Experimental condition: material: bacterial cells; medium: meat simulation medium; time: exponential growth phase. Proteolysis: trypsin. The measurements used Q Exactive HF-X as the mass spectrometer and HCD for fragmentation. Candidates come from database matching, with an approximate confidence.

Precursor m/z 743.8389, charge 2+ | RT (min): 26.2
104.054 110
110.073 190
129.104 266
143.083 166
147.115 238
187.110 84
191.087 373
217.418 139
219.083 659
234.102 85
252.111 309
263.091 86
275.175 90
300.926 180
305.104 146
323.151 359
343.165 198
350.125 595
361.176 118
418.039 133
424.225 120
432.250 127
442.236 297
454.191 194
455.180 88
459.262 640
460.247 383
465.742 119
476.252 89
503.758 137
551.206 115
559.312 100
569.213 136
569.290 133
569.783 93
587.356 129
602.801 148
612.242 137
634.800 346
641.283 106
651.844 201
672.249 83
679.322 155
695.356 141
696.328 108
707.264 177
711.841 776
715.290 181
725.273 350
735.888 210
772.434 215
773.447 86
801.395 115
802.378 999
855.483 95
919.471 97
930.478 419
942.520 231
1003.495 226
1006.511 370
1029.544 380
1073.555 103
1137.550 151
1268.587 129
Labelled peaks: p-CH4SO(2+) = 711.841; b2 = 219.083; y4 = 459.262; b3 = 350.125; y8(2+) = 460.247; a2 = 191.087; y9 = 1006.511; y11(2+) = 634.800; y4-NH3 = 442.236; y1-H2O = 129.104; y1 = 147.115; y7 = 772.434; y10 = 1137.550; y11-CH4SO(2+) = 602.801; y9(2+) = 503.758; y5 = 587.356; y11 = 1268.587; M immonium = 104.054; y10-CH4SO = 1073.555; y8 = 919.471; y8-CH4SO = 855.483; y2 = 275.175
Top candidate: SMMMSM[Oxidation]GQKPSQK
Conf.: 0.99
Next best: -
Calculated mass: 1485.6448 Da
Intensity explained: 45%